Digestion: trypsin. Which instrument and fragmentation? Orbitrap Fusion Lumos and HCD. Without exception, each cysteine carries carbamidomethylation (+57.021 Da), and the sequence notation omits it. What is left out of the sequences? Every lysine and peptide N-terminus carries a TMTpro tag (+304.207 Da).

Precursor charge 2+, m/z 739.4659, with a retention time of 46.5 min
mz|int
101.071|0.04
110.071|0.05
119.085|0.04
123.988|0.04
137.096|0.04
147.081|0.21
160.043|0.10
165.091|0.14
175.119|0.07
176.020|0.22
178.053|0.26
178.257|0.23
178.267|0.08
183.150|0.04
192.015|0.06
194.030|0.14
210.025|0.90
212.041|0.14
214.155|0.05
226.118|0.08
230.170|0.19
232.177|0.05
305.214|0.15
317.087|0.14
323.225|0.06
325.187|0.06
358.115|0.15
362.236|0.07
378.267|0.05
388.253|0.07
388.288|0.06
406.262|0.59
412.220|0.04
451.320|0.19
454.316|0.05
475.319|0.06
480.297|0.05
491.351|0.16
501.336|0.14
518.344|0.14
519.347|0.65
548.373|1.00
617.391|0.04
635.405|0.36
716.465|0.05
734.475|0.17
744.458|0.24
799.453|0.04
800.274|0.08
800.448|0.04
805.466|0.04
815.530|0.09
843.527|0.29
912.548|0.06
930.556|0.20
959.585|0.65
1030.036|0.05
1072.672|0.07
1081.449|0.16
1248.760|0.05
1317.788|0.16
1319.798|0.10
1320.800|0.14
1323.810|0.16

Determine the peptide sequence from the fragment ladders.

With m/z 739.4659 and charge 2+, the precursor has a neutral mass of 1476.917 Da.

y series, read from the C-terminus, starting from water plus a proton (19.018):
y1 451.320: +432.302 = K(+304.21)
y2 548.373: +97.053 = P
y3 635.405: +87.032 = S
y4 734.475: +99.070 = V
y6 959.585: +225.110 = a mass that would fit P + Q
y7 1072.672: +113.087 = L/I
The gap from the last y ion to the whole peptide (MH+) is 405.25, which corresponds to T with the terminal +304.21

b-ion series, N-terminus onward, starting at 1.007 (a proton):
b1 406.262: +405.255 = T with the terminal +304.21
b2 519.347: +113.085 = L/I
b4 744.458: +225.111 = a mass that would fit P + Q
b5 843.527: +99.069 = V
b6 930.556: +87.029 = S
Last b ion to MH+ minus water: 529.36 = a mass that would fit K(+304.21) + P

From these steps alone: TL[gap 225.111]VSPK. Mass does not tell L from I, so L stands for either.

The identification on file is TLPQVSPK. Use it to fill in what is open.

225.111: PQ, 225.111 by calculation
Total: 1476.916 Da calculated, 1476.917 Da from the precursor.

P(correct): 99%
Assigned peaks:
- 548.373: y2
- 959.585: y6
- 519.347: b2
- 406.262: b1
- 635.405: y3
- 843.527: b5
- 744.458: b4
- 930.556: b6
- 451.320: y1
- 734.475: y4
- 491.351: a2
- 305.214: intact tag
- 501.336: b2-H2O
- 815.530: a5
- 226.118: internal PQ
- 1072.672: y7
- 325.187: internal PQV
- 912.548: b6-H2O
- 378.267: a1
- 480.297: y6²⁺
- 716.465: y4-H2O
- 412.220: internal PQVS
- 617.391: y3-H2O
- 101.071: immonium Q